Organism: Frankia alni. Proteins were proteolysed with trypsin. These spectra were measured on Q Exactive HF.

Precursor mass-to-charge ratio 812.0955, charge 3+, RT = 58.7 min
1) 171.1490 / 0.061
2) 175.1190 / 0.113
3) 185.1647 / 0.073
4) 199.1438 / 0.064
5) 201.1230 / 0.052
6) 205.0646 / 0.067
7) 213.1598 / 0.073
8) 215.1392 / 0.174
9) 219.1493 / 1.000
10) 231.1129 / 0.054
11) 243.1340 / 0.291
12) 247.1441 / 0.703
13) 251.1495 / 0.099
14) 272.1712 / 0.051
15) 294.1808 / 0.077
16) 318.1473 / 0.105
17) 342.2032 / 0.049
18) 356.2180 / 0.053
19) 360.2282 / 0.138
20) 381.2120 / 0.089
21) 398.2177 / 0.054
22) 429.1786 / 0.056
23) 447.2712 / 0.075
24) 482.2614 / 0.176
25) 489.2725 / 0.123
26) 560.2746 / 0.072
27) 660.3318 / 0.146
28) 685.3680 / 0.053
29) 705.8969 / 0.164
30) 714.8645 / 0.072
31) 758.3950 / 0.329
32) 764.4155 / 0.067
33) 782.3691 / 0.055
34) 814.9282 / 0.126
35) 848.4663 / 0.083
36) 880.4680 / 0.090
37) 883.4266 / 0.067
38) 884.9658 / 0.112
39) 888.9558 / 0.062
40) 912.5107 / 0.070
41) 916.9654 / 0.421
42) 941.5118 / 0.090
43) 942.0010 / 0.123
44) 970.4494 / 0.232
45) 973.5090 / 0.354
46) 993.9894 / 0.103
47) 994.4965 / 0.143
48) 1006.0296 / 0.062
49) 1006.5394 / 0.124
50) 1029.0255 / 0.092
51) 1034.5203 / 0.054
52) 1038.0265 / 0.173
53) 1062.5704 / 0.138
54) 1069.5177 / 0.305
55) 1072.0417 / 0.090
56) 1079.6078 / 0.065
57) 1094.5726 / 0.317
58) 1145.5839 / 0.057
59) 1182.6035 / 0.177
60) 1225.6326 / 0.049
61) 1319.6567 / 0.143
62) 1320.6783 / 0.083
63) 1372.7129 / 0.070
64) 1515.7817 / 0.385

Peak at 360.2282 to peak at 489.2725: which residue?
Gap of 129.0443 observed, consistent with residue mass 129.0426 for glutamate (E).

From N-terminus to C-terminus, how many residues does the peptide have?
22 amino acid residues.

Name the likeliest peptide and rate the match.
FVLELGM(+15.99)IPVHIVSTNADTSFK
Chance of being right: 99%

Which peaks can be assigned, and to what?
- internal VL-CO, 185.1647
- internal GM(+15.99), 205.0646
- internal VL, 213.1598
- internal LE-CO, 215.1392
- a2+, 219.1493
- internal LE, 243.1340
- b2+, 247.1441
- internal HI, 251.1495
- y2+, 294.1808
- internal LGM(+15.99), 318.1473
- internal VLE, 342.2032
- internal LEL, 356.2180
- b3+, 360.2282
- y3+, 381.2120
- internal IPVH, 447.2712
- y4+, 482.2614
- b4+, 489.2725
- y12++, 660.3318
- y14++, 758.3950
- y7+, 782.3691
- y15++, 814.9282
- y8+, 883.4266
- y17-CH4SO++, 884.9658
- y17++, 916.9654
- y18-CH4SO++, 941.5118
- y9+, 970.4494
- y18++, 973.5090
- y19-CH4SO++, 1006.0296
- y19-CH4SO++ M+1, 1006.5394
- y19-H2O++, 1029.0255
- y19++, 1038.0265
- y20-CH4SO++, 1062.5704
- y10+, 1069.5177
- y20++, 1094.5726
- y11+, 1182.6035
- y12+, 1319.6567
- y14+, 1515.7817